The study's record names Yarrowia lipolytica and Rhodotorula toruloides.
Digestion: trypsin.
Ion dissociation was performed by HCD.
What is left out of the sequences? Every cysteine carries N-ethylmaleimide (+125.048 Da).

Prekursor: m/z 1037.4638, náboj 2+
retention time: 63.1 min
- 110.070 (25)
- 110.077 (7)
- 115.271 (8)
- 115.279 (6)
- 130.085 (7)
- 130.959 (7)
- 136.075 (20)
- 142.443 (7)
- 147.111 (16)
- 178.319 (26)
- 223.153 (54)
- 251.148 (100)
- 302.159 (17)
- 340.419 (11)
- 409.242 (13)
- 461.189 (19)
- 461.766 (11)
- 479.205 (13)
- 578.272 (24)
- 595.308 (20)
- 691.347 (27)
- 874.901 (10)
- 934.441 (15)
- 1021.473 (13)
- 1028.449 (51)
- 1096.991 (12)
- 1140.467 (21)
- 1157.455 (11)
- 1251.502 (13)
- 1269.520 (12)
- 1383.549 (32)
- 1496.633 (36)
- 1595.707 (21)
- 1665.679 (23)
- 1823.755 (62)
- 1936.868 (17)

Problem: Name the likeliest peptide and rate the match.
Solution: {"HLCVLNESCTEGEYVK": 0.99}

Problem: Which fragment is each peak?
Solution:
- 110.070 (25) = imm. H
- 110.077 (7) = ?
- 115.271 (8) = ?
- 115.279 (6) = ?
- 130.085 (7) = y1-NH3
- 130.959 (7) = ?
- 136.075 (20) = imm. Y
- 142.443 (7) = ?
- 147.111 (16) = y1
- 178.319 (26) = ?
- 223.153 (54) = a2
- 251.148 (100) = b2
- 302.159 (17) = ?
- 340.419 (11) = ?
- 409.242 (13) = y3
- 461.189 (19) = b3-H2O
- 461.766 (11) = ?
- 479.205 (13) = b3
- 578.272 (24) = b4
- 595.308 (20) = y5
- 691.347 (27) = b5
- 874.901 (10) = ?
- 934.441 (15) = b7
- 1021.473 (13) = b8
- 1028.449 (51) = parent-H2O(2+)
- 1096.991 (12) = ?
- 1140.467 (21) = y9
- 1157.455 (11) = ?
- 1251.502 (13) = y10-H2O
- 1269.520 (12) = y10
- 1383.549 (32) = y11
- 1496.633 (36) = y12
- 1595.707 (21) = y13
- 1665.679 (23) = b13
- 1823.755 (62) = y14
- 1936.868 (17) = y15

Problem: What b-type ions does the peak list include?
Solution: b2, b3, b4, b5, b7, b8 and b13.

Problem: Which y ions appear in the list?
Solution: y1, y3, y5, y9, y10, y11, y12, y13, y14 and y15.

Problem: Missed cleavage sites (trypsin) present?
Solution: Count: 0.